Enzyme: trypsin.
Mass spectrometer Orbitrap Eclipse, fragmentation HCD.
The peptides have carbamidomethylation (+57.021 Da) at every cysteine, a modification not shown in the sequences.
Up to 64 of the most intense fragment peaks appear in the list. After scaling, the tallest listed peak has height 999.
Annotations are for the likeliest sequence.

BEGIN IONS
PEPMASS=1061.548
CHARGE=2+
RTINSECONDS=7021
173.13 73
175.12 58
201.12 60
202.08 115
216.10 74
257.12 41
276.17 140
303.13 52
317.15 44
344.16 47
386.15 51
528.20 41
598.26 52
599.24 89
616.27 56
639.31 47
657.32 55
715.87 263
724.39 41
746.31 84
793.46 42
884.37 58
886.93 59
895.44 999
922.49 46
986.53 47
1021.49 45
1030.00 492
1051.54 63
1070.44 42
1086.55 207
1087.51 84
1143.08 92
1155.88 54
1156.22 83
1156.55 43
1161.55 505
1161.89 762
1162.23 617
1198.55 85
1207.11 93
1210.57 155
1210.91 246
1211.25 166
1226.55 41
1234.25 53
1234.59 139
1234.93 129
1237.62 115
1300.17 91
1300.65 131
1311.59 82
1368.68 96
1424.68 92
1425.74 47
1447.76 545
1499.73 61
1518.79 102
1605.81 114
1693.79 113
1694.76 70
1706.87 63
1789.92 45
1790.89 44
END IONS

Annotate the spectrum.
{"1447.76": "y12", "715.87": "y12-NH3(2+)", "1237.62": "y10", "1605.81": "y14", "1518.79": "y13", "173.13": "a2", "1051.54": "y9", "1706.87": "y15", "201.12": "b2", "175.12": "y1", "657.32": "b7-H2O", "922.49": "y8", "793.46": "y7", "724.39": "y12(2+)"}

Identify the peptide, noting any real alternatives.
TVSQTSAPIWEESASFLIR
How sure: 90%

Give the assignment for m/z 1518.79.
The signal at m/z 1518.79 corresponds to y13, namely the last 13 residues (APIWEESASFLIR), charge 1+.

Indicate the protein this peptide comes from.
Extended synaptotagmin-1 (Esyt1, A0A8C2MCB3), residues 824 to 842.

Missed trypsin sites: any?
Missed cleavages: none.

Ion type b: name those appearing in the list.
b2.